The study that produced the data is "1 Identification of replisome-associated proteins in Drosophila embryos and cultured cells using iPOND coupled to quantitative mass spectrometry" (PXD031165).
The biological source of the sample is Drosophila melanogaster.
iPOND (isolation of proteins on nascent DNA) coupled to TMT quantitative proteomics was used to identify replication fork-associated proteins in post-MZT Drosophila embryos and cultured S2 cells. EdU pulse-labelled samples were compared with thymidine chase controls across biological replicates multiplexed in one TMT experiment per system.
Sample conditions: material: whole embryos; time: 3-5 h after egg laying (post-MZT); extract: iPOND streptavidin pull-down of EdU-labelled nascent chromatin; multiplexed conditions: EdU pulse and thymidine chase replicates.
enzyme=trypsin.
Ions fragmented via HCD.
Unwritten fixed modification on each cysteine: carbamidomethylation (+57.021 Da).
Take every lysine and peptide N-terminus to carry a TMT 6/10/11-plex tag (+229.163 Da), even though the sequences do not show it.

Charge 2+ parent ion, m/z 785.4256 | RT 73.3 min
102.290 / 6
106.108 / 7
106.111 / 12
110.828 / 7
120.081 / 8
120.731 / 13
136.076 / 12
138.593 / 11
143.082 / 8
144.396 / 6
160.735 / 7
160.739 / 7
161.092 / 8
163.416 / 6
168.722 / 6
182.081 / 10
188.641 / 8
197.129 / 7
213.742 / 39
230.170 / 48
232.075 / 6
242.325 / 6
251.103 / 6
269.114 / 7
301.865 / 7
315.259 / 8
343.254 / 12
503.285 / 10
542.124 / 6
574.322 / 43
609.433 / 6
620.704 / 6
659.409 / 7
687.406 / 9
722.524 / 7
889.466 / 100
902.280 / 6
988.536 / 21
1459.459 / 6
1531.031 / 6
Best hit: LCAISDVVITSY 0.99
Modifications: only the fixed ones | Chemical formula: C67[13C]4H117N14[15N]O22S | Theoretical neutral mass: 1568.8323 Da | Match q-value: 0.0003 | Neutral mass: 1568.837 Da | Specificity: one end was not made by the enzyme | Stretches of unproven order: S5-D6, V8-T10
Assigned peaks: 136.08 is imm. Y, 182.08 is y1, 230.17 is whole tag, 232.08 is internal-CA, 251.10 is y2-H2O, 269.11 is y2, 315.26 is a1, 343.25 is b1, 503.29 is b2, 574.32 is b3, 659.41 is a4, 687.41 is b4, 889.47 is b6, 988.54 is b7